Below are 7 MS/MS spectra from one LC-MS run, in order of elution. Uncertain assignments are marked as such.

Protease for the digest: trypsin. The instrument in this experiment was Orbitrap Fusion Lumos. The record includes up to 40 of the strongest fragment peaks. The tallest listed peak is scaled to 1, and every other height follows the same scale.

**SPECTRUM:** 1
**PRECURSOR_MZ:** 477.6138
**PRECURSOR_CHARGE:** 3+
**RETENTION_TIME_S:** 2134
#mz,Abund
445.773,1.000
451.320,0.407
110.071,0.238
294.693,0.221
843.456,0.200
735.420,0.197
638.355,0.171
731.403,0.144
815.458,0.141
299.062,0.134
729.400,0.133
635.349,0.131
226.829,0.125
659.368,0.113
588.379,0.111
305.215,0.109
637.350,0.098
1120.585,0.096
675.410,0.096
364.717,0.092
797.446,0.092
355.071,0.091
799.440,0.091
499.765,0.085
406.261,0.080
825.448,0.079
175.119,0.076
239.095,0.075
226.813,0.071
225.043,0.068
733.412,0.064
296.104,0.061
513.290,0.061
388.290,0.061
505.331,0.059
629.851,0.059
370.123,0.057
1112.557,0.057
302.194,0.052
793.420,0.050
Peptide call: (tmtpro)-TVD(-h2o)GPSHK(tmtpro) (good, 85%)
Identified fragments: y1 = 451.320, y2 = 588.379, y2++ = 294.693, y3 = 675.410, y7++ = 513.290, b1 = 406.261, b2 = 505.331, b4 = 659.368, b6 = 843.456, b6-H2O = 825.448, a6 = 815.458, Imm-H = 110.071, cleaved tag = 305.215

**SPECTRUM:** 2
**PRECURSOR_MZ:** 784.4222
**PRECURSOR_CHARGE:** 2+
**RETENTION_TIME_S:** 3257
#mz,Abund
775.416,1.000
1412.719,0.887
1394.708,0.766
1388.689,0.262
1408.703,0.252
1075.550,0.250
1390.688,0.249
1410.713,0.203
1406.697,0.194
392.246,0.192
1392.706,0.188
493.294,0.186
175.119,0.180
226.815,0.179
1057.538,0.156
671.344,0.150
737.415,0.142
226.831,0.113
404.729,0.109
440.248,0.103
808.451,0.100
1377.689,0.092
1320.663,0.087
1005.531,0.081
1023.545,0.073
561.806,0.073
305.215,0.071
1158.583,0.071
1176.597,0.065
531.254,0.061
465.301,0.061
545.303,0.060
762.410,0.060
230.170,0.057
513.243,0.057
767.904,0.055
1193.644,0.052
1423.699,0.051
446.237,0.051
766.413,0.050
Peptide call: unassigned

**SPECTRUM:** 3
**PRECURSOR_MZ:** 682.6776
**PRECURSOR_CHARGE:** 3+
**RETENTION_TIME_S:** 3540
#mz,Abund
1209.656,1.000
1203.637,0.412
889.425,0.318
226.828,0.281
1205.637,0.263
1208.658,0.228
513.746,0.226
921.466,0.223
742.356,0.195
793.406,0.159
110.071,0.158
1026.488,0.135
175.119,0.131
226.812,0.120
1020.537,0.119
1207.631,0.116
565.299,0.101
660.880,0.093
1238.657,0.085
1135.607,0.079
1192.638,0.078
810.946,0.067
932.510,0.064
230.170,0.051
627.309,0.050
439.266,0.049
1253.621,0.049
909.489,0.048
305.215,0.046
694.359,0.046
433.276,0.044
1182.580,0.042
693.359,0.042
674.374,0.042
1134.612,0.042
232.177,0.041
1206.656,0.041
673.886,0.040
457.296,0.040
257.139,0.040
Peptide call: (tmtpro)-EMLDAGVHFGH(ox)QTQR (fair, 70%)
Identified fragments: y1 = 175.119, y6 = 742.356, y7 = 889.425, y8 = 1026.488, y8++ = 513.746, y10 = 1182.580, y11 = 1253.621, y11++ = 627.309, b2 = 565.299, b4 = 793.406, b6 = 921.466, b7 = 1020.537, Imm-H = 110.071, cleaved tag = 305.215

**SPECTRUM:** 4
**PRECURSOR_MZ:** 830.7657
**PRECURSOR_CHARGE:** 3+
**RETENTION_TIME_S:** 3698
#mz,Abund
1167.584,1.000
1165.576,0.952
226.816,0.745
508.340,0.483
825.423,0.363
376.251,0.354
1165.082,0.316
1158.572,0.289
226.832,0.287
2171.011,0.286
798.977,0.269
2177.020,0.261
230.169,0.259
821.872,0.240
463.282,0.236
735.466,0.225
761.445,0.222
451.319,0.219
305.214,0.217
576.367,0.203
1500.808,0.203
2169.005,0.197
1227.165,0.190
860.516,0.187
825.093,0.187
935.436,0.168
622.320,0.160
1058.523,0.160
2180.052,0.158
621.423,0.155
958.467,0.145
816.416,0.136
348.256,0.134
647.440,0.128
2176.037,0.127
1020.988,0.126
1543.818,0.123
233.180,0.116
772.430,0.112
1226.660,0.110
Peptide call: (tmtpro)-ASIGQVGNTDNENINLGK(tmtpro) with a potassium ion in place of a proton (+37.956 Da) (unlocalised) (good, 90%)
Identified fragments: y1 = 451.319, y2 = 508.340, y3 = 621.423, y4 = 735.466, y8++ = 622.320, b1 = 376.251, b2 = 463.282, b3 = 576.367, b5 = 761.445, b6 = 860.516, a1 = 348.256, prec-NH3+++ = 825.093, cleaved tag = 305.214, prec-NH3+++ 13C = 825.423

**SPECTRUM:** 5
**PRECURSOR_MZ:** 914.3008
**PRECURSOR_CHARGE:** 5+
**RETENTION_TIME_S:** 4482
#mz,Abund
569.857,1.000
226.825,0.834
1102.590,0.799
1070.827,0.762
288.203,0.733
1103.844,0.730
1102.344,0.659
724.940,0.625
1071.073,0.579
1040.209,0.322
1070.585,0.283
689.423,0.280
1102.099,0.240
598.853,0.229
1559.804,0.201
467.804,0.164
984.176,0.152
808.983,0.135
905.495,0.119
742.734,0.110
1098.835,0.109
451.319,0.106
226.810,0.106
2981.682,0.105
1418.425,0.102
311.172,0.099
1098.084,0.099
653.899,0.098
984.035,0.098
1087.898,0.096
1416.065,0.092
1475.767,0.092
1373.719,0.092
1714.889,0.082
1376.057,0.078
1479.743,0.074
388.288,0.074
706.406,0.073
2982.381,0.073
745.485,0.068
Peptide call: (tmtpro)-AASTAK(tmtpro)PAAAPAPAAAATAGDRPAEIEFADFDK(tmtpro)VDLR at M+1 (good, 90%)
Identified fragments: y2 = 288.203, y5++ = 467.804, y7++ = 598.853, y25++ = 1475.767, y25+++ = 984.176, y27++ = 1559.804, y27+++ = 1040.209, y31++ = 1714.889, b5 = 706.406, b6++ = 569.857, b8++ = 653.899, b9++ = 689.423, b10++ = 724.940, b12++ = 808.983, internal-PAAA = 311.172

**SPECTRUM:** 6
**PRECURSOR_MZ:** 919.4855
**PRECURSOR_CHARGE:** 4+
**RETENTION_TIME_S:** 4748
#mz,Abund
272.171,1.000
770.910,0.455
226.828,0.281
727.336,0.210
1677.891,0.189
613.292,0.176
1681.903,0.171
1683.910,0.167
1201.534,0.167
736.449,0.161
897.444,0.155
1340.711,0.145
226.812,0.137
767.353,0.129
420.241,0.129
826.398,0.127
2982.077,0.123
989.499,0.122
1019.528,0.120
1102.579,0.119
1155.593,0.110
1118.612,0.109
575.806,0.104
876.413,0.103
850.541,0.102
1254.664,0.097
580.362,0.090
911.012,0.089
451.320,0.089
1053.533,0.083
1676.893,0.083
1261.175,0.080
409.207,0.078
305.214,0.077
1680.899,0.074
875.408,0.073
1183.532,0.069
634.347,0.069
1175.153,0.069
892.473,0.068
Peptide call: TADGK(tmtpro)DYLVVATTRPETLLGDTGVAVNPEDPR (good, 90%)
Identified fragments: y2 = 272.171, y5 = 613.292, y6 = 727.336, y7 = 826.398, y8 = 897.444, y10 = 1053.533, b6 = 892.473, b9++ = 634.347, b18++ = 1118.612, b19++ = 1175.153, b21++ = 1261.175, b8-H2O++ = 575.806, cleaved tag = 305.214

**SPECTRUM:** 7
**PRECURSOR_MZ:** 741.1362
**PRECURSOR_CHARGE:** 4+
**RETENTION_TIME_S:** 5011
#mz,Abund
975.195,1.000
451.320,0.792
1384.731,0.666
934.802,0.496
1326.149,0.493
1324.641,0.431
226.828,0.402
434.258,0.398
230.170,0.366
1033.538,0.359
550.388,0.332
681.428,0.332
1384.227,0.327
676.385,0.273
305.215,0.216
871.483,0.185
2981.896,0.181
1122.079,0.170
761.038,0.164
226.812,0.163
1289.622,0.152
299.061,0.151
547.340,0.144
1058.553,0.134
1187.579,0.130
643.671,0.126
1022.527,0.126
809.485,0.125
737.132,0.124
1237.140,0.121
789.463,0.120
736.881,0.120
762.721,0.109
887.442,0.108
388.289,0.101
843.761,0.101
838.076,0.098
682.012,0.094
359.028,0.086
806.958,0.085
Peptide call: (tmtpro)-EIELEDK(tmtpro)FENMGAQMVK(tmtpro) plus a potassium ion in place of a proton (+37.956 Da), site not determined (good, 90%)
Identified fragments: y1 = 451.320, y2 = 550.388, y3 = 681.428, y4 = 809.485, y11+++ = 643.671, y12++ = 1022.527, y12+++ = 682.012, y14+++ = 762.721, b1 = 434.258, b2 = 547.340, b3 = 676.385, b4 = 789.463, b6 = 1033.538, b8++ = 806.958, prec-NH3++++ = 736.881, cleaved tag = 305.215, prec-NH3++++ 13C = 737.132